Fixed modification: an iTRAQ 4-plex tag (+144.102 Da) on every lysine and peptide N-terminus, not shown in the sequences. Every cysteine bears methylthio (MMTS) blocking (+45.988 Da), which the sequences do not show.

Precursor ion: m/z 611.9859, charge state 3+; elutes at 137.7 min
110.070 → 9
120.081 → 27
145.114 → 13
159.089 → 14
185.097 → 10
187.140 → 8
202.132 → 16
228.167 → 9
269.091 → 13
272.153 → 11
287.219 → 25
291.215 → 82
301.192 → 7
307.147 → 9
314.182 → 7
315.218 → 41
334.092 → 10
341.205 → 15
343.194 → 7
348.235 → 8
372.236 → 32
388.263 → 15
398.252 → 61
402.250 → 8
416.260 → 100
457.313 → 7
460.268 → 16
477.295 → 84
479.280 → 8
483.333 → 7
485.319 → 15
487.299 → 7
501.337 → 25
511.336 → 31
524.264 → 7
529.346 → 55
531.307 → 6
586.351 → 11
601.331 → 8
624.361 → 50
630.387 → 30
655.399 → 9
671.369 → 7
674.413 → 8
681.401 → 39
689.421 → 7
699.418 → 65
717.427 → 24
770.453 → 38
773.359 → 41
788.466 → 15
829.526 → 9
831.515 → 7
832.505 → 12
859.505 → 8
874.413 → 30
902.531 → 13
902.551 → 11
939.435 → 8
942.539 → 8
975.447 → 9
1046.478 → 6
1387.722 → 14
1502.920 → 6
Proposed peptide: GITITSAATTCFWK
Match confidence: 99%
Modifications: only the fixed ones | Chemical formula: C77[13C]6H132N18[15N]2O22S2 | Calculated monoisotopic mass: 1832.9408 Da | Backbone bonds with an ion: 13 of 13 | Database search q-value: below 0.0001 | From protein: Elongation factor G (fusA, B5ELX6) | Position in protein: 60-73 | Species: Acidithiobacillus ferrooxidans | Precursor neutral mass: 1832.936 Da | Residues the ladder does not order: none
Marked peaks: F immonium at 120.081; W immonium at 159.089; b1 at 202.132; a2 at 287.219; y1 at 291.215; b2 at 315.218; a3 at 388.263; b3-H2O at 398.252; b3 at 416.260; y2-NH3 at 460.268; y2 at 477.295; b4-H2O at 511.336; b4 at 529.346; y3 at 624.361; b5 at 630.387; b6-H2O at 699.418; b6 at 717.427; b7-H2O at 770.453; y4 at 773.359; b7 at 788.466; b8 at 859.505; y5 at 874.413; b9-H2O at 942.539; y6 at 975.447; y7 at 1046.478

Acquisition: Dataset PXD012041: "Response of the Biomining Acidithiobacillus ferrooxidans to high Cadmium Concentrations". Sample from Acidithiobacillus ferrooxidans ATCC 53993. Sample conditions: strain: ATCC 53993; material: cells; itraq mix: control (114), adapted to 100 mM CdSO4 (115), 60 min shock in 75 mM CdSO4 (116). Digestion: trypsin. Instrument used: TripleTOF 5600.